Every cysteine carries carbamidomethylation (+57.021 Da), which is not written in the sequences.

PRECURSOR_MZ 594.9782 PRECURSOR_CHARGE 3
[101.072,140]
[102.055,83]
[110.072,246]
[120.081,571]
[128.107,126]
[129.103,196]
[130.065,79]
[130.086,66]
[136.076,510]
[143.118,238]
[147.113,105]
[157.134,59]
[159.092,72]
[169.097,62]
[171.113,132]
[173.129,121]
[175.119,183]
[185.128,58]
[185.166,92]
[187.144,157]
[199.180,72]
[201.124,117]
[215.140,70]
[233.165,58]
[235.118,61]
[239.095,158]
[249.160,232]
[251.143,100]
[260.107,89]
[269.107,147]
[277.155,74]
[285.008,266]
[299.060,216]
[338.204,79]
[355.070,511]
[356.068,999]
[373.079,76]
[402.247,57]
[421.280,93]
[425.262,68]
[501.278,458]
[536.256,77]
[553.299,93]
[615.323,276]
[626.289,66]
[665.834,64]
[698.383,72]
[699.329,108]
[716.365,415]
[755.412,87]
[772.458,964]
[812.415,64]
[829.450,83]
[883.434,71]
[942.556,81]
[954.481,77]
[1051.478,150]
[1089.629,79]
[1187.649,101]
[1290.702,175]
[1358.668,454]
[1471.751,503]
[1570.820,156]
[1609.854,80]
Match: YIMQYIAAITNPTQR, confident, 99%
Modified residues: none; Calculated mass: 1781.9134 Da; Mass error: -0.4 ppm; Bond coverage: 10 of 14; Species: Gallus gallus; Measured neutral mass: 1781.913 Da
Interpreted peaks:
y1 +R: 175.119
y4 +PTQ: 501.278
y4^2+: 251.143
y5 +N: 615.323
y6 +T: 716.365
y7 +I: 829.450
b2 +YI: 277.155
b4 +MQ: 536.256
b5 +Y: 699.329
b6 +I: 812.415
b7 +A: 883.434
b8 +A: 954.481
a2: 249.160
immonium Q: 101.072
immonium Y: 136.076

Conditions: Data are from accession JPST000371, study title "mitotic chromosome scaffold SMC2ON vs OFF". The material is from Gallus gallus. Sample details: material: mitotic chromosome scaffold; silac mix: SMC2 on versus SMC2 off. Digestion: trypsin. For these measurements the instrument was LTQ Orbitrap Velos.